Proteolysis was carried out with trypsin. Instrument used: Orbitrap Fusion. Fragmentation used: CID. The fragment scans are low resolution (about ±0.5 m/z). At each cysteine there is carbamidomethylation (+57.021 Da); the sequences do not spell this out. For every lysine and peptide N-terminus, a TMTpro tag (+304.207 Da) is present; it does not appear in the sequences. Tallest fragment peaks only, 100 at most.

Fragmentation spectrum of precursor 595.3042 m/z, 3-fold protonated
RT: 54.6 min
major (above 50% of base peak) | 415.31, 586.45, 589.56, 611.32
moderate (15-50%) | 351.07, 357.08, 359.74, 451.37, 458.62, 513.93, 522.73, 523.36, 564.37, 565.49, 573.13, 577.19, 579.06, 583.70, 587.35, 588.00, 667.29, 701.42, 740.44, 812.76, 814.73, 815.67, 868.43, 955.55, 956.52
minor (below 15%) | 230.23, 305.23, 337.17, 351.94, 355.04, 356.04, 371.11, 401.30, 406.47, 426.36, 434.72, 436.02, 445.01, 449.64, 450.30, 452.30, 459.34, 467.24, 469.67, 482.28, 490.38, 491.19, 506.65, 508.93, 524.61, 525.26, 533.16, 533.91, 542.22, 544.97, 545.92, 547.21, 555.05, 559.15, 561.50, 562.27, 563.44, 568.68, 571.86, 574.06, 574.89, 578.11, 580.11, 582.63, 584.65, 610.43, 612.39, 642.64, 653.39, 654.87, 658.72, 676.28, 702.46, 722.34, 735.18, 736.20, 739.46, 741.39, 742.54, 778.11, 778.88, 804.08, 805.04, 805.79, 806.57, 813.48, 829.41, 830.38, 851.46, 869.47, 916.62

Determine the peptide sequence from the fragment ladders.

Precursor record: m/z 595.3042 | charge 3+ | neutral mass 1782.891 Da.

The y ions, taken from the C-terminus, build up from water plus a proton (19.018):
y1 451.37: +432.35 = K(+304.21)
y2 611.32: +159.95 = C(+57.02)
y3 740.44: +129.12 = E
y4 868.43: +127.99 = Q
y5 955.55: +87.12 = S
Intact peptide (MH+) less the final y ion: 828.35 = a stretch of undetermined residues

b series read N-terminus first; origin at a proton (1.007):
b2 564.37: +563.36 = a mass that would fit C(+57.02) + V, or M + Q, after taking off the terminal +304.21
b3 701.42: +137.05 = H
b4 829.41: +127.99 = Q
b5 916.62: +87.21 = S

Sequence with mass gaps: <gap 563.36>HQSQECK.

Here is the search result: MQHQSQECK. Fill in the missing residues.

Gap 563.36 -> [+304.2071]-MQ (563.306)
Its calculated mass is 1782.900 Da, and the precursor gives 1782.891.

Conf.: 99%
Labelled peaks: 415.31: b4²⁺, 451.37: y1, 452.30: y1 13C, 513.93: b6-H2O²⁺, 522.73: b6²⁺, 542.22: y6²⁺, 564.37: b2, 589.56: parent-H2O³⁺, 611.32: y2, 612.39: y2 13C, 667.29: b8²⁺, 701.42: b3, 702.46: b3 13C, 740.44: y3, 741.39: y3 13C, 829.41: b4, 830.38: b4 13C, 868.43: y4, 869.47: y4 13C, 916.62: b5, 955.55: y5, 956.52: y5 13C